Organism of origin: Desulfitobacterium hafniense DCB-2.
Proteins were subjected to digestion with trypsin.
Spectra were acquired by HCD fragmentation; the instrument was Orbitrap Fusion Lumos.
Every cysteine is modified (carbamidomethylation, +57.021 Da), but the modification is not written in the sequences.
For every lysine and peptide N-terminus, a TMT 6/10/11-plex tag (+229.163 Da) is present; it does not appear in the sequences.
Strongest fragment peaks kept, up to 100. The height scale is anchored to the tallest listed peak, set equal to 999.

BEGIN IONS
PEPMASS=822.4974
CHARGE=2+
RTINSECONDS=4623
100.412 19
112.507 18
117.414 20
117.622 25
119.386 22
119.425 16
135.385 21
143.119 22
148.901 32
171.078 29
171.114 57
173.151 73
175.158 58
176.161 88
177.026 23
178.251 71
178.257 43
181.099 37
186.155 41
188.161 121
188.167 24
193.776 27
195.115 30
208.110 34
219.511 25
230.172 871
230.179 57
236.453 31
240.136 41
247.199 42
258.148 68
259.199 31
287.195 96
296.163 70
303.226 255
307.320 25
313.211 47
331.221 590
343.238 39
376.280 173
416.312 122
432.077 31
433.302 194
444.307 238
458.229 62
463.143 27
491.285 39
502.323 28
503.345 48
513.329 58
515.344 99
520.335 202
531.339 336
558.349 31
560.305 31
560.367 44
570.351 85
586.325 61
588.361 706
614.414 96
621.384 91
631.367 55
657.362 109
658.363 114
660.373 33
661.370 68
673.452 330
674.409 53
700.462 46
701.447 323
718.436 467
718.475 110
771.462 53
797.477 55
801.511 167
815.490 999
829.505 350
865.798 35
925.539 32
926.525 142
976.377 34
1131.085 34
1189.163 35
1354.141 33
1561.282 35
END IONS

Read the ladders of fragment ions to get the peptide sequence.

Given a precursor m/z of 822.4974 and a charge of 2+, the neutral mass equals 1642.980 Da.

Starting from water plus a proton (19.018), the y series reads from the C-terminus:
y1 376.280: +357.262 = K(+229.16)
y2 433.302: +57.022 = G
y3 520.335: +87.033 = S
y4 621.384: +101.049 = T
y5 718.436: +97.052 = P
y6 815.490: +97.054 = P
From the last y ion to the whole peptide (MH+): 828.50 = a stretch that the mass alone does not identify

From a start of one proton (1.007), the b ions read from the N-terminal end:
b1 331.221: +330.214 = T with the terminal +229.16
b2 444.307: +113.086 = L/I
b3 531.339: +87.032 = S
b4 588.361: +57.022 = G
b5 701.447: +113.086 = L/I
b6 829.505: +128.058 = Q

Matched peptide: TISGLQPPTSGK. Calculated mass: 1642.966 Da. The steps do not tell L from I, so the letters chosen there are not shown by the ladders.

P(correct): 0.99
Fragment matches: {"internal-GL-CO": 143.119, "internal-GL": 171.114, "internal-PP": 195.115, "tag ion": 230.172, "internal-ISG-H2O": 240.136, "internal-ISG": 258.148, "internal-PPT": 296.163, "a_1": 303.226, "b_1": 331.221, "y_1": 376.280, "a_2": 416.312, "y_2": 433.302, "b_2": 444.307, "y_3-H2O": 502.323, "a_3": 503.345, "b_3-H2O": 513.329, "y_3": 520.335, "b_3": 531.339, "a_4": 560.367, "b_4-H2O": 570.351, "b_4": 588.361, "y_4": 621.384, "a_5": 673.452, "b_5": 701.447, "y_5": 718.436, "y_6-H2O": 797.477, "a_6": 801.511, "y_6": 815.490, "b_6": 829.505, "y_7-H2O": 925.539, "y_7-NH3": 926.525}